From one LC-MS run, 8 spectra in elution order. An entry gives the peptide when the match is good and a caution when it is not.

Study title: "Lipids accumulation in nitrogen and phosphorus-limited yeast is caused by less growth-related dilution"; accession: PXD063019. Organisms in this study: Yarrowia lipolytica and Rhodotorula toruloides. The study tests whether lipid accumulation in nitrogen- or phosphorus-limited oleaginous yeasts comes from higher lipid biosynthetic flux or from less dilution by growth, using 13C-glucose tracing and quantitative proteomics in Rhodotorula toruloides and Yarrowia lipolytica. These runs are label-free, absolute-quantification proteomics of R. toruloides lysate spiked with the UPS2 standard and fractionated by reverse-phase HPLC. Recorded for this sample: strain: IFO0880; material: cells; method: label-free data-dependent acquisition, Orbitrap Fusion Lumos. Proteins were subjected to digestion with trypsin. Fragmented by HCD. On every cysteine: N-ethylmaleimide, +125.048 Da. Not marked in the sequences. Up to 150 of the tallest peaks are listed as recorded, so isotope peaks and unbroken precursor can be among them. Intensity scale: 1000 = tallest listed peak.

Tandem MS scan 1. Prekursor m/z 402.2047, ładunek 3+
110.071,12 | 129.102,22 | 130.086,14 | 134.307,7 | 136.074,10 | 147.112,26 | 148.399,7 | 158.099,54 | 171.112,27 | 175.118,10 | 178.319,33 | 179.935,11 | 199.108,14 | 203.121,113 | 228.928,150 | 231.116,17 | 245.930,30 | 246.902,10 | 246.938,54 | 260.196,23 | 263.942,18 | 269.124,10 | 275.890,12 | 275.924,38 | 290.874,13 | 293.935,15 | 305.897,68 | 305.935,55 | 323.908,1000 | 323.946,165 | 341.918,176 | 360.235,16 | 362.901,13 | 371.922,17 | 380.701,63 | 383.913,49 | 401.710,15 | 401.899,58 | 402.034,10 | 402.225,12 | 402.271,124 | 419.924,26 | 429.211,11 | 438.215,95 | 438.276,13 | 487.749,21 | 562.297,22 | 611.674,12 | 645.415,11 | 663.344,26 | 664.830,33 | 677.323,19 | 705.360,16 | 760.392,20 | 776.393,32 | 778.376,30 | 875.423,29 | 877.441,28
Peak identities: no ion series assigned
Peptide candidates: not identified

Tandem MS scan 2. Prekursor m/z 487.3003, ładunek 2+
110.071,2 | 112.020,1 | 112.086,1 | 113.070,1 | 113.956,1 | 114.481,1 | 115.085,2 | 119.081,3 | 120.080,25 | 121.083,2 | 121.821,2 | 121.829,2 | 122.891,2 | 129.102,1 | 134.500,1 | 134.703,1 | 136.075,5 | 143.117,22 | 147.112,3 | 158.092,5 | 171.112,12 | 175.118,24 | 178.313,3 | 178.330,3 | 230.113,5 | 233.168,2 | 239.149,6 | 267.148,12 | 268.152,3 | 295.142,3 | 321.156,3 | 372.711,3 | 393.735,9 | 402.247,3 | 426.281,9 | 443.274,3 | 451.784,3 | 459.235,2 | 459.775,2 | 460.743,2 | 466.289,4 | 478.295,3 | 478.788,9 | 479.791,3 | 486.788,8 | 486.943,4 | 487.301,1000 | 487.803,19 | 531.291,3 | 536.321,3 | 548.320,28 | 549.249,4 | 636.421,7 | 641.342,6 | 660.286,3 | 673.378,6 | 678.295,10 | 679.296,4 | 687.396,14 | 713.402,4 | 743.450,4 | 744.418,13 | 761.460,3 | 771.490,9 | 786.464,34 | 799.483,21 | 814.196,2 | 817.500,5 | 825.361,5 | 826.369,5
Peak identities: y1 175.118, y4 548.320, y6²⁺ 402.247, y7²⁺ 451.784, b2 171.112, b4 426.281, b6 636.421, b7 799.483, y1-NH3 158.092, y2-NH3 321.156, y4-NH3 531.291, y5-NH3 687.396, y6-NH3 786.464, y6-NH3²⁺ 393.735, y7-NH3²⁺ 443.274, a2 143.117, a7 771.490, parent-H2O²⁺ 478.295, parent-NH3²⁺ 478.788, parent²⁺ 487.301, imm. R-NH3 112.086, imm. Y 136.075, parent²⁺ iso1 487.803
Peptide candidates: {"AVVRPLYR": 0.70, "other": 0.30}

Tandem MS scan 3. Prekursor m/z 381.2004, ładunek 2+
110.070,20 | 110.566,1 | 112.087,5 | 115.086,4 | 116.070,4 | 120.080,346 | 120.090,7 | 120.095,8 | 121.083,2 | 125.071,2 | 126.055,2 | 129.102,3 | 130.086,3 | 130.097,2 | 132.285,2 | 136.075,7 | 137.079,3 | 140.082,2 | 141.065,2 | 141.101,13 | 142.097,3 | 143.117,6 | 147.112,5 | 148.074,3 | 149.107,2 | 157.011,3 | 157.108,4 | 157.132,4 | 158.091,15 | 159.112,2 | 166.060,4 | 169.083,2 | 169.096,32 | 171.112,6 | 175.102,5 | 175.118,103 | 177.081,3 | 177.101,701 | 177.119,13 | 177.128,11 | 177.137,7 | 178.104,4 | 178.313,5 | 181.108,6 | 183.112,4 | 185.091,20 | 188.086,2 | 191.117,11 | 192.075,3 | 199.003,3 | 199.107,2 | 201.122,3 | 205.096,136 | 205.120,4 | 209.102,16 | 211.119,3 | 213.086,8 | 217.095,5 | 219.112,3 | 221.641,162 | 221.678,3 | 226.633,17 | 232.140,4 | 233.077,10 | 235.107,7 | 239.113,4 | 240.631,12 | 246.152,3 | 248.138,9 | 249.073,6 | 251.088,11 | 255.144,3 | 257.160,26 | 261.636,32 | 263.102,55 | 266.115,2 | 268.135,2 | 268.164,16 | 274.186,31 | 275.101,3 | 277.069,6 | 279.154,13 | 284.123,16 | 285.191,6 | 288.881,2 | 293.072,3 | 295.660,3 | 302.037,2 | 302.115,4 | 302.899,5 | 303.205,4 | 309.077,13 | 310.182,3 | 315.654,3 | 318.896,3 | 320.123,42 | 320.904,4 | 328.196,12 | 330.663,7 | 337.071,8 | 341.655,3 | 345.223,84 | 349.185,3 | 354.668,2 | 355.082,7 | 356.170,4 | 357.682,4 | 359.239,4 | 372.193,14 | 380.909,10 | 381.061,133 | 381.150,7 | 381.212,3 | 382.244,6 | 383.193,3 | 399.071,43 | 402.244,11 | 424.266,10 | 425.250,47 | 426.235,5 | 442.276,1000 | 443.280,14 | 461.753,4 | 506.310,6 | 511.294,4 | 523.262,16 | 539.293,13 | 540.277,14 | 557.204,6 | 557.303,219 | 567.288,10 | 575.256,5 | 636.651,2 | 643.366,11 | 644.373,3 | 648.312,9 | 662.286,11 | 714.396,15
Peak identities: y1 175.118, y2 274.186, y3 345.223, y4 442.276, y4²⁺ 221.641, y5 557.303, y5²⁺ 279.154, b2 205.096, b3 320.123, y1-H2O 157.108, y1-NH3 158.091, y2-NH3 257.160, y3-NH3 328.196, y4-H2O 424.266, y4-NH3 425.250, y5-H2O 539.293, y5-NH3 540.277, b3-H2O 302.115, a2 177.101, parent-H2O²⁺ 372.193, int PA-CO 141.101, int AV-CO 143.117, int PA 169.096, int AV 171.112, int DP-CO 185.091, int DP 213.086, int FD-CO 235.107, int FD 263.102, int PAV 268.164, int DPA 284.123, int DPAV 383.193, imm. R-NH3 112.087, imm. F 120.080, imm. F iso1 121.083, y4 iso1 443.280
Peptide candidates: {"GFDPAVR": 0.85, "other": 0.15}

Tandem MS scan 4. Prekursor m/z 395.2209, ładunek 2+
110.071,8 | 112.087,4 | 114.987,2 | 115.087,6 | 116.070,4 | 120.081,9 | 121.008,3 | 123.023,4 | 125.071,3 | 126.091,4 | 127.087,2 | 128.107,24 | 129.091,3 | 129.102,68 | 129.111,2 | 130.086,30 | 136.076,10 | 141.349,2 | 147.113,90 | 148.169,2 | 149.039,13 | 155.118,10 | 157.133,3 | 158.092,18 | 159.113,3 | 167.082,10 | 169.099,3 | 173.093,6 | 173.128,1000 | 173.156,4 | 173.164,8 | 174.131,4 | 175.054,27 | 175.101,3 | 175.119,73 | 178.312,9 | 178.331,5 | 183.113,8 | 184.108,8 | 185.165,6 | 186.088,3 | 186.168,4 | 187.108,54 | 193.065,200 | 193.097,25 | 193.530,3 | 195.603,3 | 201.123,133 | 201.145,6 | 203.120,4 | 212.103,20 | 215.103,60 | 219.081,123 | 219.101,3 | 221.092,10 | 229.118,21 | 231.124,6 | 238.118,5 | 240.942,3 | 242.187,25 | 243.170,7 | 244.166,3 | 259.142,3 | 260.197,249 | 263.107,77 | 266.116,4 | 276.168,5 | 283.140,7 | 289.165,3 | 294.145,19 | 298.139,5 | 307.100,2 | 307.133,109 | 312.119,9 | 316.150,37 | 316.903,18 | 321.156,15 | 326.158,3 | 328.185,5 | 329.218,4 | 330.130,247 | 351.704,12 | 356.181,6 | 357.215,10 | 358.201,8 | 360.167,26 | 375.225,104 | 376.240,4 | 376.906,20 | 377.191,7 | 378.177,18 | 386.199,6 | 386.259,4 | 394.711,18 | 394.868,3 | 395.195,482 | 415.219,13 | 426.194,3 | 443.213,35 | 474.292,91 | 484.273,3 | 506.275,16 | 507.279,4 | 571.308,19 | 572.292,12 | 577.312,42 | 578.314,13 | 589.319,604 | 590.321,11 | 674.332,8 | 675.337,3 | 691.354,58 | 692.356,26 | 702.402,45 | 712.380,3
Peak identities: y1 147.113, y2 260.197, y3 375.225, y4 474.292, y5 589.319, y6 702.402, y6²⁺ 351.704, b2 201.123, b3 316.150, b4 415.219, y1-H2O 129.102, y1-NH3 130.086, y2-H2O 242.187, y2-NH3 243.170, y3-H2O 357.215, y3-NH3 358.201, y5-H2O 571.308, y5-NH3 572.292, b2-H2O 183.113, b3-H2O 298.139, a2 173.128, int DV-CO 187.108, int DV 215.103, int LD 229.118, int LDV 328.185, int DVD 330.130, int LDVD 443.213, a2 iso1 174.131, y5 iso1 590.321
Peptide candidates: {"SLDVDLK": 0.95}

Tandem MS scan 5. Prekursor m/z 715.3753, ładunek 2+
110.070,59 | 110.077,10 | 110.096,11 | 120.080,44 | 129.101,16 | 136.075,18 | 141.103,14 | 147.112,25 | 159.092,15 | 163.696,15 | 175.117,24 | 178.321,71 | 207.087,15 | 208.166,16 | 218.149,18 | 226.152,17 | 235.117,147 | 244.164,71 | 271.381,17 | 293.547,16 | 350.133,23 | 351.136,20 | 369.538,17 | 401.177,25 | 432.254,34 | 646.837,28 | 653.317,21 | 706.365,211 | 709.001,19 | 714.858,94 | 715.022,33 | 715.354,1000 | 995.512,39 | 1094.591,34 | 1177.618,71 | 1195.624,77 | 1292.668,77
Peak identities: y1 175.117, y4 432.254, y9 995.512, y10 1094.591, y11 1195.624, y12 1292.668, y12²⁺ 646.837, b2 235.117, y11-H2O 1177.618, parent-H2O²⁺ 706.365, imm. H 110.070, imm. Y 136.075
Peptide candidates: {"HPTVSYVVDSGIR": 0.95}

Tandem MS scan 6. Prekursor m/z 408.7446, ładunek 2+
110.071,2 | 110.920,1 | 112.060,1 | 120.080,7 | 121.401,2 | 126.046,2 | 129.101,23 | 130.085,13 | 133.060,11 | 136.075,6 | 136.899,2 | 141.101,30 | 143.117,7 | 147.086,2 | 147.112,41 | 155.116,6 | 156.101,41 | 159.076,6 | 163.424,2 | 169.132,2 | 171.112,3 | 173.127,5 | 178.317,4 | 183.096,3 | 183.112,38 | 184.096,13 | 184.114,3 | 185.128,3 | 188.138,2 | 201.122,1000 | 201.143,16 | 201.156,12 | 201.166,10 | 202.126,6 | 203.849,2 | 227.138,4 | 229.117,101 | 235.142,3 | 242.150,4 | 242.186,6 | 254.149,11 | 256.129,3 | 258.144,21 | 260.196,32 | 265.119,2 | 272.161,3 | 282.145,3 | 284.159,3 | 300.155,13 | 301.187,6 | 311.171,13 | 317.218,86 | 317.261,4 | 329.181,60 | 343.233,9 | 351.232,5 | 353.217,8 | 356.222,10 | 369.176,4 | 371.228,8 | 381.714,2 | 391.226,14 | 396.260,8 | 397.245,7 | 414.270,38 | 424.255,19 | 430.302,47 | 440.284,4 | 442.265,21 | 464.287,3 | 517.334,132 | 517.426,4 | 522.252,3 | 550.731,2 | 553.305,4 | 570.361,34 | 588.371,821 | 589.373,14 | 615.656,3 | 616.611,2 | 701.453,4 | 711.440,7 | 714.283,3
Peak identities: y1 147.112, y2 260.196, y3 317.218, y4 430.302, y5 517.334, y6 588.371, y7 701.453, y7²⁺ 351.232, b2 229.117, b3 300.155, y1-H2O 129.101, y1-NH3 130.085, y2-H2O 242.186, y6-H2O 570.361, b3-H2O 282.145, b4-H2O 369.176, a2 201.122, a3 272.161, int LG-CO 143.117, int AS 159.076, int LG 171.112, int IA 185.128, int SLG 258.144, int ASLG 329.181, int SLGL 371.228, y6 iso1 589.373
Peptide candidates: {"DIASLGLK": 0.95}

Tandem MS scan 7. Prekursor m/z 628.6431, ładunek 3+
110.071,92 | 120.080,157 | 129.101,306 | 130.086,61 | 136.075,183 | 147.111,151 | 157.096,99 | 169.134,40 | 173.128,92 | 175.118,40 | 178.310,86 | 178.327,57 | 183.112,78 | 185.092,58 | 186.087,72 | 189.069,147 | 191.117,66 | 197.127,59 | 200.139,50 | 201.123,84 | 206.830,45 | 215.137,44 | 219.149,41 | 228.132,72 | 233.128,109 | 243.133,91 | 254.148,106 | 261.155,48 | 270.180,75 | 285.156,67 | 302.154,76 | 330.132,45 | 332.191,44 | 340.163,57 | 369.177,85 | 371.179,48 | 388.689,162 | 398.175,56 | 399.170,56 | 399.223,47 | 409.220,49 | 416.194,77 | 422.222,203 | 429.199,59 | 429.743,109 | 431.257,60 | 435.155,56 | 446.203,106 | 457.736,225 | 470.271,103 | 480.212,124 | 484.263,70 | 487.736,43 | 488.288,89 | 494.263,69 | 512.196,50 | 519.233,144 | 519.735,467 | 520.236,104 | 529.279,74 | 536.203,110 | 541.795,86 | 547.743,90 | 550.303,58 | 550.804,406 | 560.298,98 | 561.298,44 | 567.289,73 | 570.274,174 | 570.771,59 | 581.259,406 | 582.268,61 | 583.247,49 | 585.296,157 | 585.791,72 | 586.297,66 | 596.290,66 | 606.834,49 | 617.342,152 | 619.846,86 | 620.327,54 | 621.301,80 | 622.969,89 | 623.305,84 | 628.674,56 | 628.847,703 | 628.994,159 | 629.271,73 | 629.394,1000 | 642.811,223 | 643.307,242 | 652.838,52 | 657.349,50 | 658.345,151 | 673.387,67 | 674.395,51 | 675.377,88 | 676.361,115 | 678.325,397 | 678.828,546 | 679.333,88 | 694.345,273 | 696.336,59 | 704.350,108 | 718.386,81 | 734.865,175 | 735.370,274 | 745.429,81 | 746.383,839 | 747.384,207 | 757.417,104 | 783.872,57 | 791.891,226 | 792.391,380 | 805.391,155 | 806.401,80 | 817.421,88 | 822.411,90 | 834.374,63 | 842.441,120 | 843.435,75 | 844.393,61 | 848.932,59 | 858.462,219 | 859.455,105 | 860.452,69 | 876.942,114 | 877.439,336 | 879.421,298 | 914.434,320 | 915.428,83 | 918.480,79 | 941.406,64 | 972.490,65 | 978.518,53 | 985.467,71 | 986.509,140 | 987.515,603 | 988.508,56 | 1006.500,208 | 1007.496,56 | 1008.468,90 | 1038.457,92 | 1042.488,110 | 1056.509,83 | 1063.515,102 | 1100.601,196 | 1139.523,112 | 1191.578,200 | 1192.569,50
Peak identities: no ion series assigned
Peptide candidates: no peptide assigned

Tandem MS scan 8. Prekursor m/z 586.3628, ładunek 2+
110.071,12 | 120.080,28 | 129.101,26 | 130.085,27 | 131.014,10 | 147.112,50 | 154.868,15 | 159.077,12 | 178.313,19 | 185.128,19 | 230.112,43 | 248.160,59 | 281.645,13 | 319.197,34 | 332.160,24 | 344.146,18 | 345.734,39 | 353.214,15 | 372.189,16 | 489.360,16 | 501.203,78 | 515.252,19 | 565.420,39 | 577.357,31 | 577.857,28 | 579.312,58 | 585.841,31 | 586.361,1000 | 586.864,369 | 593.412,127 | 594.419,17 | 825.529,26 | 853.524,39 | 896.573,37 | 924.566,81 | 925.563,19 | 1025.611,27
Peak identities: y1 147.112, y2 248.160, y3 319.197, y5 579.312, b5 593.412, b6²⁺ 345.734, b7 853.524, b8 924.566, b9 1025.611, y1-H2O 129.101, y1-NH3 130.085, y5-NH3²⁺ 281.645, a5 565.420, a7 825.529, a8 896.573, parent-H2O²⁺ 577.357, parent²⁺ 586.361, int PYA 332.160, parent-H2O²⁺ iso1 577.857, parent²⁺ iso1 586.864, b5 iso1 594.419, b8 iso1 925.563
Peptide candidates: {"RLLPIPYATK": 0.90}